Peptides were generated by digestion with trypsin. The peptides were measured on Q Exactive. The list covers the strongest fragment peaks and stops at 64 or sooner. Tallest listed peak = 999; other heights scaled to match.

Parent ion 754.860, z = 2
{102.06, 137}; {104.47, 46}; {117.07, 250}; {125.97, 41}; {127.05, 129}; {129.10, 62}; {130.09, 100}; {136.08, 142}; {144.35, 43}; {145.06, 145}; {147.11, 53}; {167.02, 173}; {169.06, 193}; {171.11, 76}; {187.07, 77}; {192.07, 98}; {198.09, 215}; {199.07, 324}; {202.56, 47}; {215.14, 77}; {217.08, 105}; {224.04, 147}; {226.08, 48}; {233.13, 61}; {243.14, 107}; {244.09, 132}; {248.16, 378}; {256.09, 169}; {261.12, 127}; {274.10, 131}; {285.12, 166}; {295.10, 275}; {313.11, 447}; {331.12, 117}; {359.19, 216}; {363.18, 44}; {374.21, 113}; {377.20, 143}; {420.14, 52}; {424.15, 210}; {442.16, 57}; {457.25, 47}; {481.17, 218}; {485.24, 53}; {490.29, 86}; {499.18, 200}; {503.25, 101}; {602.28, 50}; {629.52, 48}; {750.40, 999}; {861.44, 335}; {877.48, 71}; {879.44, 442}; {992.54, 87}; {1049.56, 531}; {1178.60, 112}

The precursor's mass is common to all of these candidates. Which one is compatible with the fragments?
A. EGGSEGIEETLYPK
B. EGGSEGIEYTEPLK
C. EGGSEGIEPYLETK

Choose C, EGGSEGIEPYLETK.

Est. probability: 99%
Fragment matches: 147.11 -> y1 +K, 248.16 -> y2 +T, 377.20 -> y3 +E, 490.29 -> y4 +L, 750.40 -> y6 +PY, 879.44 -> y7 +E, 992.54 -> y8 +I, 1049.56 -> y9 +G, 1178.60 -> y10 +E, 187.07 -> b2 +EG, 244.09 -> b3 +G, 331.12 -> b4 +S, 129.10 -> y1-H2O, 130.09 -> y1-NH3, 359.19 -> y3-H2O, 861.44 -> y7-H2O, 169.06 -> b2-H2O, 226.08 -> b3-H2O, 313.11 -> b4-H2O, 442.16 -> b5-H2O, 499.18 -> b6-H2O, 102.06 -> a1, 117.07 -> internal-GS-CO, 127.05 -> internal-GS-H2O, 145.06 -> internal-GS, 171.11 -> internal-GI, 199.07 -> internal-SE-H2O, 215.14 -> internal-IE-CO, 217.08 -> internal-SE, 233.13 -> internal-PY-CO, 243.14 -> internal-IE, 256.09 -> internal-GSE-H2O, 261.12 -> internal-PY, 274.10 -> internal-GSE, 374.21 -> internal-PYL, 503.25 -> internal-IEPY, 136.08 -> imm(Y)